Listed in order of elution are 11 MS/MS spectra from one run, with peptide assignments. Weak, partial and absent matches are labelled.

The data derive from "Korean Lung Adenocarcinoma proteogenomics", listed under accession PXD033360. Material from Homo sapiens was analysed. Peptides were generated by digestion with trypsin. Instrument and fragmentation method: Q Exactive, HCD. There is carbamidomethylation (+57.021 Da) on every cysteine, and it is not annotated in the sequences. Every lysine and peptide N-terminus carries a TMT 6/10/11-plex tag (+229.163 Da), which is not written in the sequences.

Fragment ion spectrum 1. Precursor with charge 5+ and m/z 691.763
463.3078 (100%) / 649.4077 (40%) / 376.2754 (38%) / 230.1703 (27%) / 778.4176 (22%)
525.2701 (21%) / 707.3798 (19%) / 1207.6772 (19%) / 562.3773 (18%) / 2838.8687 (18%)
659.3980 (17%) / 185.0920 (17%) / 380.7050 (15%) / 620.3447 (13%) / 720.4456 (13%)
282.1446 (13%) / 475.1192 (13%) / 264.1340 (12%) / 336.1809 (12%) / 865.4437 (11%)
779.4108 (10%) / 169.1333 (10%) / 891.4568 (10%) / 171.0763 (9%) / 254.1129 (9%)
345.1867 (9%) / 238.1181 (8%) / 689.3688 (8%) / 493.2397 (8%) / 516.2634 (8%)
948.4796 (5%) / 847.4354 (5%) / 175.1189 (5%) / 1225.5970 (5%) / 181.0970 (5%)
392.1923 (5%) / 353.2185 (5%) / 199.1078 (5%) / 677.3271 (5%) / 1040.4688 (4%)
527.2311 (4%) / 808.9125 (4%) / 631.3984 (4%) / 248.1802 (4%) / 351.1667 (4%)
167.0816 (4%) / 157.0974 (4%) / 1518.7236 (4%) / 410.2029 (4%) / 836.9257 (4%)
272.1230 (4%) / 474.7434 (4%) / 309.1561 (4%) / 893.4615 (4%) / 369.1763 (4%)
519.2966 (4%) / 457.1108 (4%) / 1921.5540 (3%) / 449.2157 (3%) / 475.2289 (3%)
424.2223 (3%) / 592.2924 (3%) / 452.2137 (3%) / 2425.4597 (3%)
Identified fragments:
PS-28 internal: 157.0974
PS-18 internal: 167.0816
TP-18 internal: 181.0970
PS internal: 185.0920
TP internal: 199.1078
tag ion: 230.1703
PSP-18 internal: 264.1340
PSP internal: 282.1446
PGPG internal: 309.1561
y(1): 376.2754
PGPGT internal: 410.2029
y(2): 463.3078
b(3): 519.2966
y(3): 562.3773
b(4): 620.3447
y(4)-18: 631.3984
y(4): 649.4077
b(5)-18: 689.3688
b(5): 707.3798
y(5): 720.4456
b(6): 778.4176
b(7)-18: 847.4354
b(7): 865.4437
b(8)-18: 948.4796
y(10): 1207.6772
Candidate: TSTTSASTTSTTPGPGTTPSPVPTTSTASVSK at M+1 - 90%
Calculated mass: 3452.7776 Da | Explained intensity: 61% | Backbone bonds with an ion: 11 of 31 | Order not shown by the fragments: T1-T3, T8-V22, P23-T27

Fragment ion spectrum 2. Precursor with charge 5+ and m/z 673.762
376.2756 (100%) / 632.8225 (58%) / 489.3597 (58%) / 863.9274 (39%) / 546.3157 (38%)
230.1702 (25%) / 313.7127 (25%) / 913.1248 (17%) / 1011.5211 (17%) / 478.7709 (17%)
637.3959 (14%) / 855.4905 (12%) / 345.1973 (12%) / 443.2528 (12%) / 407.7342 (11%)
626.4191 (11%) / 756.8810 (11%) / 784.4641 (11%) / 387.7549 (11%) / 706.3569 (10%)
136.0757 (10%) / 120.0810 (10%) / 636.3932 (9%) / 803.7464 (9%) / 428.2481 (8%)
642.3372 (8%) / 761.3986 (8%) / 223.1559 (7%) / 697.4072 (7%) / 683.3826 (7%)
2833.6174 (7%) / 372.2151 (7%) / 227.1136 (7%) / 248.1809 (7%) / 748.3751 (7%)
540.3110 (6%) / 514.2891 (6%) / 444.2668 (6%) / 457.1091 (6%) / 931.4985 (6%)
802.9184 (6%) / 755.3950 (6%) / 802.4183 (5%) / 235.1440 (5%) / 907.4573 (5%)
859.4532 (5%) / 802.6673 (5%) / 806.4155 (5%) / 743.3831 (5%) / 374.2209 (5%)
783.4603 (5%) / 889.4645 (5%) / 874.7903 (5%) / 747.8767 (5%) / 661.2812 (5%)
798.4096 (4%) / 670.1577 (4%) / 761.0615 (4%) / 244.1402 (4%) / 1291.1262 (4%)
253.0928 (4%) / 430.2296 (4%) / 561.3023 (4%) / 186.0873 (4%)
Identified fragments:
F immonium: 120.0810
tag ion: 230.1702
SR internal: 244.1402
DH internal: 253.0928
y(3)^2: 313.7127
b(1): 345.1973
b(4)^2: 374.2209
y(1): 376.2756
y(6)^2: 428.2481
b(5)-17^2: 430.2296
b(2): 444.2668
y(2): 489.3597
y(13)^3: 546.3157
y(3): 626.4191
b(9)^2: 632.8225
y(11)^2: 697.4072
b(10)^2: 706.3569
b(11)-18^2: 747.8767
b(11)-18^2 iso1: 748.3751
b(11)^2: 756.8810
b(18)^3: 761.0615
b(18)^3 iso1: 761.3986
b(19)^3: 803.7464
b(12)^2: 806.4155
y(6): 855.4905
b(5)-17: 859.4532
b(13)^2: 863.9274
b(22)^3: 874.7903
b(23)^3: 913.1248
Candidate: DVFREATTDFTVDSRPLTQVGGDHIK at M+2 - 99%
Calculated mass: 3361.7672 Da | Explained intensity: 66% | Backbone bonds with an ion: 16 of 25 | Order not shown by the fragments: F3-R4, E5-D9, S14-R15, P16-T18

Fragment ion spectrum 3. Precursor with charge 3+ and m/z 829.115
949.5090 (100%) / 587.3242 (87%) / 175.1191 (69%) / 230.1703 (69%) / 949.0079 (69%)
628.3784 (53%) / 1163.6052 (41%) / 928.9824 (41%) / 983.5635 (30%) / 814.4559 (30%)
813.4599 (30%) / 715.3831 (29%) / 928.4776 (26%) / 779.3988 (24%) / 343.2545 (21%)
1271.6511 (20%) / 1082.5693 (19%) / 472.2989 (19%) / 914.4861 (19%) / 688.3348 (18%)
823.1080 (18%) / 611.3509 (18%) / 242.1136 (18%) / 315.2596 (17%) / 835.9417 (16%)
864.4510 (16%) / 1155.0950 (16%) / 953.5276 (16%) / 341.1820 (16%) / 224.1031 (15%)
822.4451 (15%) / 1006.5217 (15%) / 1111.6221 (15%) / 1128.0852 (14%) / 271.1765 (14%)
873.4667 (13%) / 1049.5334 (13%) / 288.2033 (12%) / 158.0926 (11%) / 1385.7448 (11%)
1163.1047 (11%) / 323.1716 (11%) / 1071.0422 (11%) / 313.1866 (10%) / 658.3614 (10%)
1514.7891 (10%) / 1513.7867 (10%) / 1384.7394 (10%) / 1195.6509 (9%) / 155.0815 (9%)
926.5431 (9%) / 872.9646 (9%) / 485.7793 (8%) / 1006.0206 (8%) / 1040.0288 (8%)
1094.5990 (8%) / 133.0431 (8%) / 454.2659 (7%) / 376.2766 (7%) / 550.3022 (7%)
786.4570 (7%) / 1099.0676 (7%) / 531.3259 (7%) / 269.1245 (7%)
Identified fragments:
C(cam) immonium: 133.0431
PG internal: 155.0815
y(1)-17: 158.0926
y(1): 175.1191
PGS-18 internal: 224.1031
tag ion: 230.1703
PGS internal: 242.1136
y(2)-17: 271.1765
y(2): 288.2033
a(1): 315.2596
PGSV internal: 341.1820
b(1): 343.2545
PGSVL internal: 454.2659
b(2): 472.2989
b(7)^2: 485.7793
y(5): 531.3259
b(8)^2: 550.3022
b(3): 587.3242
y(6)-17: 611.3509
y(6): 628.3784
b(4): 658.3614
b(5): 715.3831
b(12)^2: 779.3988
a(6): 786.4570
y(8): 813.4599
b(6): 814.4559
parent-18^3: 822.4451
b(13)^2: 835.9417
b(14)^2: 864.4510
y(9): 926.5431
b(15)^2: 928.4776
b(15)^2 iso1: 928.9824
y(18)^2: 949.0079
y(18)^2 iso1: 949.5090
b(7)-17: 953.5276
y(10): 983.5635
y(19)^2: 1006.5217
b(18)-18^2: 1040.0288
y(20)^2: 1071.0422
b(8)-17: 1082.5693
y(11)-17: 1094.5990
y(11): 1111.6221
b(9)-17: 1195.6509
y(12): 1271.6511
y(13): 1384.7394
y(13) iso1: 1385.7448
y(14): 1513.7867
y(14) iso1: 1514.7891
Candidate: LEDAGVRELCQGLGQPGSVLR at M+2 - 99%
Calculated mass: 2482.3165 Da | Explained intensity: 83% | Backbone bonds with an ion: 18 of 20 | Order not shown by the fragments: G17-V19

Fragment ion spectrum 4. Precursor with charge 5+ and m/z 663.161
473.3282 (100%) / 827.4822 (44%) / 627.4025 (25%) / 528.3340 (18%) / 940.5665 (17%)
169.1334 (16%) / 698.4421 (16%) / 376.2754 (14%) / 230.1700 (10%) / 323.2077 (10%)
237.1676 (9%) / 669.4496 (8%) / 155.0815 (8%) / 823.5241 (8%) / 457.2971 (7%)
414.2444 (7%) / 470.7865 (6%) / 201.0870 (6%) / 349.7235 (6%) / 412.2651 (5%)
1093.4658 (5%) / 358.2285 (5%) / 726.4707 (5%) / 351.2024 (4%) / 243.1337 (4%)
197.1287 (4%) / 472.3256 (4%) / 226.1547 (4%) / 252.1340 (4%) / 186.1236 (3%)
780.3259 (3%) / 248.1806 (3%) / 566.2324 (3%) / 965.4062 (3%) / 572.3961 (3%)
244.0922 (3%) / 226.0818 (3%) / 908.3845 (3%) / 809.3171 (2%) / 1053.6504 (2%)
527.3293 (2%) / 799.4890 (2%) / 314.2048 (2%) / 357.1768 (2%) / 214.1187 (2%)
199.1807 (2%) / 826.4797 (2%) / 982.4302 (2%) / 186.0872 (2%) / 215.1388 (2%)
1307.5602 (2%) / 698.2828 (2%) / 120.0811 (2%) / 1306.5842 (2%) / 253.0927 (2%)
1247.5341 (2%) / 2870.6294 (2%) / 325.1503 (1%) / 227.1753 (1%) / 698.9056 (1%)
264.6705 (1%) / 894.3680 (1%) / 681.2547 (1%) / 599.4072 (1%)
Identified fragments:
PG internal: 155.0815
PV-28 internal: 169.1334
GQ internal: 186.0872
NV-28 internal: 186.1236
PV internal: 197.1287
LL-28 internal: 199.1807
AE internal: 201.0870
NV internal: 214.1187
EL-28 internal: 215.1388
EN-18 internal: 226.0818
LL internal: 227.1753
tag ion: 230.1700
y(2)^2: 237.1676
EL internal: 243.1337
EN internal: 244.0922
PGP internal: 252.1340
HD internal: 253.0927
PGPV internal: 351.2024
LEN internal: 357.1768
b(1): 358.2285
y(1): 376.2754
y(6)^2: 412.2651
b(2): 457.2971
y(2): 473.3282
b(3): 528.3340
y(3): 572.3961
a(4): 599.4072
b(4): 627.4025
y(4): 669.4496
b(5): 698.4421
y(5): 726.4707
a(6): 799.4890
y(6): 823.5241
b(6): 827.4822
b(7): 940.5665
b(8): 1053.6504
Candidate: QVAVAELLENVGQVNEHDGGAQPGPVPK at M+1 - 85%; else QVAVAELLEN[Deamidated]VGQVNEHDGGAQPGPVPK - 10%
A deamidated peptide is hard to tell from a heavier isotope of the unmodified one.
Calculated mass: 3309.7723 Da | Explained intensity: 81% | Backbone bonds with an ion: 14 of 27 | Order not shown by the fragments: E9-Q22

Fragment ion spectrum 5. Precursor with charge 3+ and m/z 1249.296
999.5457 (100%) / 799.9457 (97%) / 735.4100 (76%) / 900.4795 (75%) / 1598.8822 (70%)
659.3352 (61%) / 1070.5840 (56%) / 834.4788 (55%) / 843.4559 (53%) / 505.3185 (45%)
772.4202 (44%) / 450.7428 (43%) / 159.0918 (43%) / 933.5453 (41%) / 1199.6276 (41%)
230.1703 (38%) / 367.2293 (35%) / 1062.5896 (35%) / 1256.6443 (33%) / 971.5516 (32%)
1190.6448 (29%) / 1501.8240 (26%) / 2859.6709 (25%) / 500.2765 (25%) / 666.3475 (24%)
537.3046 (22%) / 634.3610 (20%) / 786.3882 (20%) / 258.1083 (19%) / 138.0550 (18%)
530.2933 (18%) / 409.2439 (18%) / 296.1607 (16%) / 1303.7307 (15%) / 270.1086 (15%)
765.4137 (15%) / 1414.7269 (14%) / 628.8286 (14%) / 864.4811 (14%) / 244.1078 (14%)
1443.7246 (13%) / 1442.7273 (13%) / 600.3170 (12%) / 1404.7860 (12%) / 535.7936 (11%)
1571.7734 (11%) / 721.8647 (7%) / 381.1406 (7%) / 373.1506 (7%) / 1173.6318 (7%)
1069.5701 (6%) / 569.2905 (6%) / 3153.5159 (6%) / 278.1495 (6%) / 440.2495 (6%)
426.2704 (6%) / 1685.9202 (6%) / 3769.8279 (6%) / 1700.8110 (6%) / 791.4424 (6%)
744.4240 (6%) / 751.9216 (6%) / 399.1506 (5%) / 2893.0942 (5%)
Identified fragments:
W immonium: 159.0918
tag ion: 230.1703
GW internal: 244.1078
QE internal: 258.1083
PPT-18 internal: 278.1495
PPT internal: 296.1607
b(1): 367.2293
EGW internal: 373.1506
PPTL internal: 409.2439
PTLQ internal: 440.2495
b(6)^2: 450.7428
b(7)^2: 500.2765
y(2): 505.3185
b(2): 530.2933
b(8)^2: 535.7936
PPTLQ internal: 537.3046
PTLQE internal: 569.2905
b(9)^2: 600.3170
b(10)^2: 628.8286
y(3): 634.3610
b(3): 659.3352
PPTLQE internal: 666.3475
b(11)^2: 721.8647
y(4): 735.4100
a(4): 744.4240
b(4): 772.4202
b(12)^2: 786.3882
y(12)^2: 799.9457
y(5): 834.4788
b(5): 843.4559
b(6): 900.4795
y(6): 933.5453
a(7): 971.5516
b(7): 999.5457
y(7): 1062.5896
b(8): 1070.5840
y(8): 1190.6448
b(9): 1199.6276
b(10): 1256.6443
y(9): 1303.7307
y(10): 1404.7860
a(11): 1414.7269
b(11): 1442.7273
b(11) iso1: 1443.7246
y(11): 1501.8240
b(12): 1571.7734
y(12): 1598.8822
y(13): 1685.9202
b(13): 1700.8110
Candidate: HYELAGVAEGWEEGTEASPPTLQEVVTEKE at M+2 - 99%
Calculated mass: 3742.8620 Da | Explained intensity: 91% | Backbone bonds with an ion: 25 of 29 | Order not shown by the fragments: G14-A17, K29-E30

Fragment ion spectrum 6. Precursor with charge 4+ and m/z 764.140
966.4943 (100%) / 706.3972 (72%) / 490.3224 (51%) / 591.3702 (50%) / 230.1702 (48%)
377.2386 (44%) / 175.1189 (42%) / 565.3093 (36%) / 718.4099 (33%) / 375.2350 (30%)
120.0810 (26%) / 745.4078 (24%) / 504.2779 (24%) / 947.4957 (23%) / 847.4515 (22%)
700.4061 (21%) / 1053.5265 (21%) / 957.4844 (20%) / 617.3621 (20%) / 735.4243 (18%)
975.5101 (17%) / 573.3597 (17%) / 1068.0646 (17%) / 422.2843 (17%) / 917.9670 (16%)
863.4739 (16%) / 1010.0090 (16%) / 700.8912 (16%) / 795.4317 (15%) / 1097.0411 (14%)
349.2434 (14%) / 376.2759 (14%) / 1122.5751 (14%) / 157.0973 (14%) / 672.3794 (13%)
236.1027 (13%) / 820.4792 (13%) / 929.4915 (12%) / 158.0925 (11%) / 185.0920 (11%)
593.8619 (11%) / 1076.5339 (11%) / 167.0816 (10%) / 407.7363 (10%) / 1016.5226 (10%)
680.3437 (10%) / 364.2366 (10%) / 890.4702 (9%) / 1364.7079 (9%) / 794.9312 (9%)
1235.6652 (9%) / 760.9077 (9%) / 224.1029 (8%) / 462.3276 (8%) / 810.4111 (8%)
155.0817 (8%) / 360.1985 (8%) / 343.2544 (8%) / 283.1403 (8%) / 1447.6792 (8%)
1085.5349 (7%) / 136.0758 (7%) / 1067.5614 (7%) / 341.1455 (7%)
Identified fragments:
F immonium: 120.0810
GP internal: 155.0817
PS-28 internal: 157.0973
y(1)-17: 158.0925
PS-18 internal: 167.0816
y(1): 175.1189
PS internal: 185.0920
tag ion: 230.1702
PGQ internal: 283.1403
a(1): 349.2434
y(3): 375.2350
b(1): 377.2386
a(2): 462.3276
b(2): 490.3224
y(4): 504.2779
b(3)-18: 573.3597
b(3): 591.3702
y(5): 617.3621
b(4): 706.3972
y(6): 718.4099
b(5)-18: 745.4078
y(12)^2: 760.9077
y(7): 847.4515
y(15)^2: 917.9670
b(7)-18: 929.4915
b(7): 947.4957
y(16)^2: 966.4943
y(8): 975.5101
y(17)^2: 1010.0090
b(8)-18: 1016.5226
y(18)^2: 1053.5265
y(19)^2: 1097.0411
y(9): 1122.5751
y(10): 1235.6652
y(11): 1364.7079
Candidate: FLTN[Deamidated]GPSSSPGQERELFQETLESLR at M+1 - 90%
Calculated mass: 3051.5352 Da | Explained intensity: 70% | Backbone bonds with an ion: 20 of 24 | Order not shown by the fragments: G5-P6, G11-E13, S23-L24

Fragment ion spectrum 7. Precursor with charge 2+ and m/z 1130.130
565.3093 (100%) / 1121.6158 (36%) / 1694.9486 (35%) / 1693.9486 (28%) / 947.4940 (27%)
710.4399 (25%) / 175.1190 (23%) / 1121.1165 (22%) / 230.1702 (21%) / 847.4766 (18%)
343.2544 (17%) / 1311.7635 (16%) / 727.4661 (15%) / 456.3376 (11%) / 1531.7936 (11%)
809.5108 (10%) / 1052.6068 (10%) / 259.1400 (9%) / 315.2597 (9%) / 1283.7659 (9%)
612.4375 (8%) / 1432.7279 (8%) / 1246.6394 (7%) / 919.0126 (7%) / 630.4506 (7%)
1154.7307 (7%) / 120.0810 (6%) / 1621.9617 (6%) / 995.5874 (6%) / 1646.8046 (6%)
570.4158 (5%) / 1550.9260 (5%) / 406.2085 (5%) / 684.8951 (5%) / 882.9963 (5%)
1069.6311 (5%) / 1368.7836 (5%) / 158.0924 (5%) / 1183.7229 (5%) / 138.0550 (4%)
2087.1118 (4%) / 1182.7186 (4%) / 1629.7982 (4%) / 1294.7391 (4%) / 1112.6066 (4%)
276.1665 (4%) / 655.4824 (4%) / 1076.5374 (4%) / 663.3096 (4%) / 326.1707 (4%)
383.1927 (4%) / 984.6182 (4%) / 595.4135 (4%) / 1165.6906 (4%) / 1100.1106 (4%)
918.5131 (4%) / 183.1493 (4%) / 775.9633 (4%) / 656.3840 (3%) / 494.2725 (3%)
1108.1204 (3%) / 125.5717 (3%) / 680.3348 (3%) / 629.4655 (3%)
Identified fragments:
F immonium: 120.0810
y(1)-17: 158.0924
y(1): 175.1190
tag ion: 230.1702
y(2)-17: 259.1400
y(2): 276.1665
a(1): 315.2597
PID internal: 326.1707
b(1): 343.2544
GPID internal: 383.1927
y(3)-17: 406.2085
b(2): 456.3376
y(4): 494.2725
y(5): 565.3093
b(3)-17: 595.4135
b(3): 612.4375
b(9)^2: 656.3840
y(6)-17: 663.3096
y(6): 680.3348
b(10)^2: 684.8951
b(4)-17: 710.4399
b(4): 727.4661
b(5)-17: 809.5108
b(13)^2: 847.4766
b(14)^2: 882.9963
b(15)^2: 918.5131
b(15)^2 iso1: 919.0126
y(9): 947.4940
b(6)-17: 995.5874
b(7)-17: 1052.6068
b(7): 1069.6311
y(10): 1076.5374
parent-17^2: 1121.1165
parent-17^2 iso1: 1121.6158
a(8): 1154.7307
b(8)-17: 1165.6906
b(8): 1182.7186
b(8) iso1: 1183.7229
y(12): 1246.6394
a(9): 1283.7659
b(9)-17: 1294.7391
b(9): 1311.7635
b(10): 1368.7836
y(13): 1432.7279
y(14): 1531.7936
y(15)-17: 1629.7982
y(15): 1646.8046
b(13): 1693.9486
b(13) iso1: 1694.9486
Candidate: LIRDVWGIEGPIDAAFTR at M+1 - 99%
Calculated mass: 2257.2422 Da | Explained intensity: 90% | Backbone bonds with an ion: 16 of 17 | Order not shown by the fragments: P11-I12

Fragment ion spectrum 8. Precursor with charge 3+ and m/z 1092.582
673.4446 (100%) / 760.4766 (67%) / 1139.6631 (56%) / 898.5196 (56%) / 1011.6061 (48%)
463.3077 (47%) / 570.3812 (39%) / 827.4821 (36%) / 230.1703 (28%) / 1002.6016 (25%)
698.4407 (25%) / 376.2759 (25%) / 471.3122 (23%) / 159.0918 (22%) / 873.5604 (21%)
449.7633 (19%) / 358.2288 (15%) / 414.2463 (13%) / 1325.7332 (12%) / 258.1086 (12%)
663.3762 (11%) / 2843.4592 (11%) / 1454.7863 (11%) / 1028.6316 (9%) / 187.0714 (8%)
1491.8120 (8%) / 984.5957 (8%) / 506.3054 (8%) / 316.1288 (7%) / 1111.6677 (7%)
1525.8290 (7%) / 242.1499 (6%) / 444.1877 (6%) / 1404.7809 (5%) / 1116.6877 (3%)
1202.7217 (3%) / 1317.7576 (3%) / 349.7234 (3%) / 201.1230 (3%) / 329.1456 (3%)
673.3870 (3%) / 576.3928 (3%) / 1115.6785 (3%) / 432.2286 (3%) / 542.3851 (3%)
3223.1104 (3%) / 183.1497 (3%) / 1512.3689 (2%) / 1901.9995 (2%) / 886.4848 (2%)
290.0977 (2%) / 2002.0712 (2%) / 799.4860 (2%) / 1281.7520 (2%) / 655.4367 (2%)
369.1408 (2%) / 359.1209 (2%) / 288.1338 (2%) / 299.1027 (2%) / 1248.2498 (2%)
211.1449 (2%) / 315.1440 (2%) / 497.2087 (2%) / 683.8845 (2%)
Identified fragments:
W immonium: 159.0918
PI-28 internal: 183.1497
GE internal: 187.0714
SI internal: 201.1230
PI internal: 211.1449
tag ion: 230.1703
LQ internal: 242.1499
QE internal: 258.1086
WE-28 internal: 288.1338
SSD internal: 290.0977
QW internal: 315.1440
WE internal: 316.1288
QEA internal: 329.1456
b(1): 358.2288
y(1): 376.2759
QWE internal: 444.1877
y(2): 463.3077
b(2): 471.3122
a(3): 542.3851
b(3): 570.3812
y(3): 576.3928
y(4)-18: 655.4367
y(4): 673.4446
b(4): 698.4407
y(5): 760.4766
a(5): 799.4860
b(5): 827.4821
y(6): 873.5604
b(6): 898.5196
y(7)-18: 984.5957
y(7): 1002.6016
b(7): 1011.6061
a(8): 1111.6677
y(8): 1115.6785
y(8) iso1: 1116.6877
b(8): 1139.6631
y(9): 1202.7217
y(10): 1317.7576
b(9): 1325.7332
y(11): 1404.7809
b(10): 1454.7863
y(12): 1491.8120
b(11): 1525.8290
Candidate: QLVQEALQWEAGEASSDSIELSPISK at M+2 - 99%
Calculated mass: 3272.7182 Da | Explained intensity: 88% | Backbone bonds with an ion: 23 of 25 | Order not shown by the fragments: G12-A14

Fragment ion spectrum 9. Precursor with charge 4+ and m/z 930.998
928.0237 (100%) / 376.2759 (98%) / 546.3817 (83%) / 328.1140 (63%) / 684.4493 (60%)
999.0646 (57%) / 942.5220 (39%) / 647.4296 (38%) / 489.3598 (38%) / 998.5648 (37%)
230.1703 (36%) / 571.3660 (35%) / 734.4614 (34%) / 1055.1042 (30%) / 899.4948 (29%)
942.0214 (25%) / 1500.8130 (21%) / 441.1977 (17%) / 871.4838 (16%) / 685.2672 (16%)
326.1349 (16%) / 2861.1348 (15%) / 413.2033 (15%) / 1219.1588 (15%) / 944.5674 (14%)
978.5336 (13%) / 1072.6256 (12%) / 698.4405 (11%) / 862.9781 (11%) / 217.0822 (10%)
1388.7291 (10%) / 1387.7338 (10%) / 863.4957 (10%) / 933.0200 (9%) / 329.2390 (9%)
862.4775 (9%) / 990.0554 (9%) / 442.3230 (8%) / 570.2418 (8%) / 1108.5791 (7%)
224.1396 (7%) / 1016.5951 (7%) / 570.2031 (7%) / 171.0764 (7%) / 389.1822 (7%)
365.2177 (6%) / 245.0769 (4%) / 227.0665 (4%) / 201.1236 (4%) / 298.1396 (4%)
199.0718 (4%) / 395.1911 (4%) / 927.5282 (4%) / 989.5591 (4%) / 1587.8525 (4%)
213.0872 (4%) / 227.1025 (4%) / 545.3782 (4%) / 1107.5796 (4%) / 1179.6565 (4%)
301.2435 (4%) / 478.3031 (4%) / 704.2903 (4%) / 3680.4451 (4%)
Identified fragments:
ES-18 internal: 199.0718
LS internal: 201.1236
PD internal: 213.0872
ES internal: 217.0822
ED-18 internal: 227.0665
tag ion: 230.1703
ED internal: 245.0769
a(1): 301.2435
PDD internal: 328.1140
b(1): 329.2390
y(1): 376.2759
PYQ internal: 389.1822
LPDD internal: 441.1977
b(2): 442.3230
y(2): 489.3598
y(3): 546.3817
PDDIE internal: 570.2418
b(3): 571.3660
y(4): 647.4296
b(4): 684.4493
PDDIED internal: 685.2672
PYQGEE internal: 704.2903
y(5): 734.4614
b(6): 944.5674
y(7): 978.5336
b(7): 1072.6256
y(8): 1107.5796
y(8) iso1: 1108.5791
b(10): 1387.7338
b(10) iso1: 1388.7291
b(11): 1500.8130
b(12): 1587.8525
Candidate: VLELPYQGEELSM[Oxidation]VILLPDDIEDESTGLK at M+1 - 80%; else VLELPYQGEELSMVILLP[Oxidation]DDIEDESTGLK at M+1 - 15%
Same sequence; the site is what is uncertain.

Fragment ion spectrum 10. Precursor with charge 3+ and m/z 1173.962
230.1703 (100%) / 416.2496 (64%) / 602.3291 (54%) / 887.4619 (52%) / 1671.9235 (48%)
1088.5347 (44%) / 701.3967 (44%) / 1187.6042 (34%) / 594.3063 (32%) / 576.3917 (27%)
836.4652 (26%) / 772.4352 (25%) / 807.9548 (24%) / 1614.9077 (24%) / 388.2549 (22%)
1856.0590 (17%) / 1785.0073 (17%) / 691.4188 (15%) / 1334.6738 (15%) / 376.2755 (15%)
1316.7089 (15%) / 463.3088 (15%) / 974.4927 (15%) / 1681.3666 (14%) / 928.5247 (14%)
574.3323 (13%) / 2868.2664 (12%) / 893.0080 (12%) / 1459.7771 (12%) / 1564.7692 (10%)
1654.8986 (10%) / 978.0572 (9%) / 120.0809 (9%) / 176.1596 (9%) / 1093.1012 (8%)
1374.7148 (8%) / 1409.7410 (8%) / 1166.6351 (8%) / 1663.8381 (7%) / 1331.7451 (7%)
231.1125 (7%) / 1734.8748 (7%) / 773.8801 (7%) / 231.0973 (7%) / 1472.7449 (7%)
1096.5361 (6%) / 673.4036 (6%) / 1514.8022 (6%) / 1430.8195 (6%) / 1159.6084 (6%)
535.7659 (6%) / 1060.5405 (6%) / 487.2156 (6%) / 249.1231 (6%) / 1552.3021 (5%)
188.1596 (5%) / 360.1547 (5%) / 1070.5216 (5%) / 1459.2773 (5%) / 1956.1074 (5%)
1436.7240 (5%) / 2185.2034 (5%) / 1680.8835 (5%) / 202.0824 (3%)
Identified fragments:
F immonium: 120.0809
SN internal: 202.0824
tag ion: 230.1703
TE internal: 231.0973
FT-18 internal: 231.1125
FT internal: 249.1231
y(1): 376.2755
a(1): 388.2549
b(1): 416.2496
y(2): 463.3088
a(2): 574.3323
y(3): 576.3917
b(2): 602.3291
a(3): 673.4036
y(4): 691.4188
b(3): 701.3967
b(4): 772.4352
y(13)^2: 807.9548
y(14)^2: 836.4652
b(5): 887.4619
y(15)^2: 893.0080
y(16)^2: 928.5247
b(6): 974.4927
y(17)^2: 978.0572
a(7): 1060.5405
b(7)-18: 1070.5216
b(7): 1088.5347
y(19)^2: 1093.1012
a(8): 1159.6084
y(20)^2: 1166.6351
b(8): 1187.6042
y(23)^2: 1316.7089
y(10): 1331.7451
b(9): 1334.6738
y(25)^2: 1409.7410
y(11): 1430.8195
y(26)^2: 1459.2773
y(26)^2 iso1: 1459.7771
b(11): 1564.7692
y(13): 1614.9077
y(14)-17: 1654.8986
b(12): 1663.8381
y(14): 1671.9235
b(13): 1734.8748
y(15): 1785.0073
y(16): 1856.0590
y(19): 2185.2034
Candidate: WWVADSNVFTEVAIGPSVLNAARDDISK at M+1 - 99%
Calculated mass: 3517.8611 Da | Explained intensity: 86% | Backbone bonds with an ion: 20 of 27 | Order not shown by the fragments: T10-E11, P16-S17, L19-D24

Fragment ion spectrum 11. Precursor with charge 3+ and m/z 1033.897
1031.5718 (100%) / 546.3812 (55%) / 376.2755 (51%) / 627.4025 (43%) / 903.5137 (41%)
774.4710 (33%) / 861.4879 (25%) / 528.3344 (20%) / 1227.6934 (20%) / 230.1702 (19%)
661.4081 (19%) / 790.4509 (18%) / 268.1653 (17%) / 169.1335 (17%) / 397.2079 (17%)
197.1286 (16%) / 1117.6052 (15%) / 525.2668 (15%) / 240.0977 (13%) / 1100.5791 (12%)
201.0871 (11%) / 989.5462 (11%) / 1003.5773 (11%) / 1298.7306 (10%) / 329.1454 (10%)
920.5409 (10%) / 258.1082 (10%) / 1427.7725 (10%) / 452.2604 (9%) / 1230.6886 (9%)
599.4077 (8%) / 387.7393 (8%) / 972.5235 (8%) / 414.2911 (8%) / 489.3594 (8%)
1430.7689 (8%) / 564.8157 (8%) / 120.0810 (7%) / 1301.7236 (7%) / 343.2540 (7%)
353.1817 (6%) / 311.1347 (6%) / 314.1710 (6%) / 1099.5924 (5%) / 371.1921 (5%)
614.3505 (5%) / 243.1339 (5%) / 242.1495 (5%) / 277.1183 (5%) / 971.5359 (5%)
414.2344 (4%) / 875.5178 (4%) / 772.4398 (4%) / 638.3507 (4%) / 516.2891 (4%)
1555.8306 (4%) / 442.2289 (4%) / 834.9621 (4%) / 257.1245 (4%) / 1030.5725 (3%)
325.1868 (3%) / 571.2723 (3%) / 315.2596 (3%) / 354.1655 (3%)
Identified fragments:
F immonium: 120.0810
PV-28 internal: 169.1335
PV internal: 197.1286
AE internal: 201.0871
tag ion: 230.1702
EQ-18 internal: 240.0977
QI internal: 242.1495
IE internal: 243.1339
QQ internal: 257.1245
EQ internal: 258.1082
PVA internal: 268.1653
FE internal: 277.1183
AEQ-18 internal: 311.1347
IEA internal: 314.1710
a(1): 315.2596
QPV internal: 325.1868
AEQ internal: 329.1454
b(1): 343.2540
EQI-18 internal: 353.1817
EQI internal: 371.1921
y(1): 376.2755
PVAE internal: 397.2079
b(2): 414.2911
AEQI internal: 442.2289
y(2): 489.3594
PVAEQ internal: 525.2668
b(3): 528.3344
y(3): 546.3812
a(4): 599.4077
b(4): 627.4025
PVAEQI internal: 638.3507
y(4): 661.4081
b(5): 774.4710
y(5): 790.4509
y(6): 861.4879
a(6): 875.5178
b(6): 903.5137
y(7)-18: 971.5359
y(7)-17: 972.5235
y(7): 989.5462
a(7): 1003.5773
b(7): 1031.5718
y(8)-18: 1099.5924
y(8)-17: 1100.5791
y(8): 1117.6052
b(9): 1227.6934
y(9): 1230.6886
b(10): 1298.7306
y(10): 1301.7236
b(11): 1427.7725
y(11): 1430.7689
b(12): 1555.8306
Candidate: LANVFEQPVAEQIEAIQQAEDGLK at M+1 - 99%
Calculated mass: 3097.6701 Da | Explained intensity: 92% | Backbone bonds with an ion: 22 of 23 | Order not shown by the fragments: P8-V9